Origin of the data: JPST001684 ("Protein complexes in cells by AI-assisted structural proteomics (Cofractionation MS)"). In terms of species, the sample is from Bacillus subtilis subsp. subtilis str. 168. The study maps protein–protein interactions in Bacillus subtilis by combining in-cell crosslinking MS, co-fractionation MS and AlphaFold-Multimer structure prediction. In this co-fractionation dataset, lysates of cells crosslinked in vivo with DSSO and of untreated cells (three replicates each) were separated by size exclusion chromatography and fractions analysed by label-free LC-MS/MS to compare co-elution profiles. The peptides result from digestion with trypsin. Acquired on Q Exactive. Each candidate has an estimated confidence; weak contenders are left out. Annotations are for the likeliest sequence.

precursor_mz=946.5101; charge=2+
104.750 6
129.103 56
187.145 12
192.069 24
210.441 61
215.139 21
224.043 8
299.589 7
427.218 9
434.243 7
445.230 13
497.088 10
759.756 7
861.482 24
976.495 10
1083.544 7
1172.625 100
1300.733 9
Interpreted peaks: 187.145 = a2, 215.139 = b2, 427.218 = b4-H2O, 445.230 = b4, 861.482 = y9, 976.495 = y10, 1172.625 = y12, 1300.733 = y13
Sequences that fit:
1) TLETFKPVN[+0.9840]SGTLASLGR, probable
Modifications: deamidation on N9 | Formula: C83H138N22O28 | Calculated monoisotopic mass: 1891.0051 Da | Matched intensity: 51% | Cleavages seen: 6 of 17 | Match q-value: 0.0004 | Protein: NADH dehydrogenase-like protein YjlD (yjlD, P80861) | Precursor neutral mass: 1891.006 Da | Order not fixed by the main ion series: T1-L2, E3-T4, P7-V8, S10-R18